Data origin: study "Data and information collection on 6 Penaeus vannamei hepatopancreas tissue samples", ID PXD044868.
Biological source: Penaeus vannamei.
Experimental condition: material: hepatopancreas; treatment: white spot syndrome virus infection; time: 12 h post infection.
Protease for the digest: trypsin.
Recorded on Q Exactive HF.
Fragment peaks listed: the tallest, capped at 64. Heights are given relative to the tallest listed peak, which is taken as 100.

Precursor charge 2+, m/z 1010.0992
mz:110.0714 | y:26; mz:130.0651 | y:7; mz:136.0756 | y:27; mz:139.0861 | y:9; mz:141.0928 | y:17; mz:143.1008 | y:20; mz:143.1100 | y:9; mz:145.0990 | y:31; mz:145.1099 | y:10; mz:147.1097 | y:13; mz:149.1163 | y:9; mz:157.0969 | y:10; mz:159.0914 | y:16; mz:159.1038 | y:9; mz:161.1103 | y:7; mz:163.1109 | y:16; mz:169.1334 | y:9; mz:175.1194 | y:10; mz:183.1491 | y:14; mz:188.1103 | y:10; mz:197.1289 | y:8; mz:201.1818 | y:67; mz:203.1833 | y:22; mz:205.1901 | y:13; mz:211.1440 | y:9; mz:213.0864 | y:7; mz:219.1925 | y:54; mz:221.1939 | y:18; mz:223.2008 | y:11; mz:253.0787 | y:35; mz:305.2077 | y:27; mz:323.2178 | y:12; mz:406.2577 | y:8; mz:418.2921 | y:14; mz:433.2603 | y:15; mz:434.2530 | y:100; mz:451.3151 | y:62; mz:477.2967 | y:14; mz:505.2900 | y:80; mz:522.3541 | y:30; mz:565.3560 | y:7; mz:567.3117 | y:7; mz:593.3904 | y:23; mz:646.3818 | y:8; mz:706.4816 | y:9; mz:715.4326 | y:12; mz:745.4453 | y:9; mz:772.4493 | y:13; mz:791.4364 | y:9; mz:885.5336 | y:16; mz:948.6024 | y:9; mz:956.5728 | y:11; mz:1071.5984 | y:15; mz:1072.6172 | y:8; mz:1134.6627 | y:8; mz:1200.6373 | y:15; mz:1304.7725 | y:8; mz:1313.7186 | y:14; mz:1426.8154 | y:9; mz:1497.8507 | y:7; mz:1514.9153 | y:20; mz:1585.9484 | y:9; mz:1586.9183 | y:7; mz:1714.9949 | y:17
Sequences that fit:
- [+304.2054]-EAPLGLADELLAAK[+304.2054] | high, 99%
Modified residues: an iTRAQ 8-plex tag on the N-terminus and an iTRAQ 8-plex tag on K14 | Precursor mass error: -1.7 ppm | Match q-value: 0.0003 | Protein: Mitochondrial import inner membrane translocase subunit TIM50 (C7M84_009798, A0A3R7NF98) | Species: Penaeus vannamei | Neutral mass: 2018.184 Da | Order taken from the database: P3-L4
Annotated peaks:
- y1, 451.3151
- y2, 522.3541
- y3, 593.3904
- y4, 706.4816
- y6, 948.6024
- y8, 1134.6627
- y10, 1304.7725
- y12, 1514.9153
- y13, 1585.9484
- b1, 434.2530
- b2, 505.2900
- b4, 715.4326
- b5, 772.4493
- b6, 885.5336
- b7, 956.5728
- b8, 1071.5984
- b9, 1200.6373
- b10, 1313.7186
- b11, 1426.8154
- b12, 1497.8507
- a1, 406.2577
- a2, 477.2967
- internal PL-28, 183.1491
- internal PL, 211.1440
- internal PLGLAD, 567.3117